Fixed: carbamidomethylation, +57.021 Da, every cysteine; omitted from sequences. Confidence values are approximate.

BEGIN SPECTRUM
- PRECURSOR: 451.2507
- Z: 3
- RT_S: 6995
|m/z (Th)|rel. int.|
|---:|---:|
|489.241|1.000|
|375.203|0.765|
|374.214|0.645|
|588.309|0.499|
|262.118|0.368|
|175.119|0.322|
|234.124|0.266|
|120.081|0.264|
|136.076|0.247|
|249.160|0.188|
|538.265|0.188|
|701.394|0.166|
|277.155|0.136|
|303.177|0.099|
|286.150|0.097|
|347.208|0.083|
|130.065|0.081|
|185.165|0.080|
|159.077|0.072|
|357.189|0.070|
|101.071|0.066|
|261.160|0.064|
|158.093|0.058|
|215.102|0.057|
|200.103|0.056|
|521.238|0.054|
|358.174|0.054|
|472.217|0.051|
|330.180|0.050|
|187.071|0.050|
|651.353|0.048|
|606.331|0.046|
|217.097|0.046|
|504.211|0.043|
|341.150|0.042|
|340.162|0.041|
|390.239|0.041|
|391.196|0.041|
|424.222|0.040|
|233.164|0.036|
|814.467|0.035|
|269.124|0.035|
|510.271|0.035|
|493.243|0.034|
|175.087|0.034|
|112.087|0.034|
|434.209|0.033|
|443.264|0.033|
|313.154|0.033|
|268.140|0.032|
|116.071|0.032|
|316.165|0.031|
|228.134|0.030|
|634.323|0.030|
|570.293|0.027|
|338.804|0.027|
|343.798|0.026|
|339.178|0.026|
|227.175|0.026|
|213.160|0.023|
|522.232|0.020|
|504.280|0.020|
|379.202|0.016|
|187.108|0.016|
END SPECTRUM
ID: NFLYILVDAQR (very high, 99%)
Matched intensity: 88%
Bonds covered: 9 of 10
Measured neutral mass: 1350.730 Da
Order not shown by the fragments: N1-F2
Interpreted peaks: 175.12 y1+ +R, 303.18 y2+ +Q, 374.21 y3+ +A, 489.24 y4+ +D, 588.31 y5+ +V, 701.39 y6+ +L, 262.12 b2+ +NF, 375.20 b3+ +L, 538.27 b4+ +Y, 651.35 b5+ +I, 158.09 y1-NH3+, 286.15 y2-NH3+, 472.22 y4-NH3+, 570.29 y5-H2O+, 357.19 b3-H2O+, 358.17 b3-NH3+, 521.24 b4-NH3+, 634.32 b5-NH3+, 234.12 a2+, 347.21 a3+, 510.27 a4+, 159.08 internal DA-CO, 185.17 internal LV-CO, 187.07 internal DA, 187.11 internal VD-CO, 200.10 internal AQ, 213.16 internal LV, 215.10 internal VD, 227.18 internal IL, 233.16 internal FL-CO, 249.16 internal LY-CO, 261.16 internal FL, 277.16 internal LY, 390.24 internal LYI, 424.22 internal FLY, 101.07 Q immonium, 112.09 R-NH3 immonium, 120.08 F immonium, 136.08 Y immonium

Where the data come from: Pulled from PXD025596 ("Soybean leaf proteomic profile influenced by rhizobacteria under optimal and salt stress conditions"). The analysed material came from Glycine max. Recorded for this sample: material: leaf; setting: growth chamber, vermiculite; time: 28 days after planting. For digestion, trypsin was used. What were the spectra measured on? Q Exactive HF.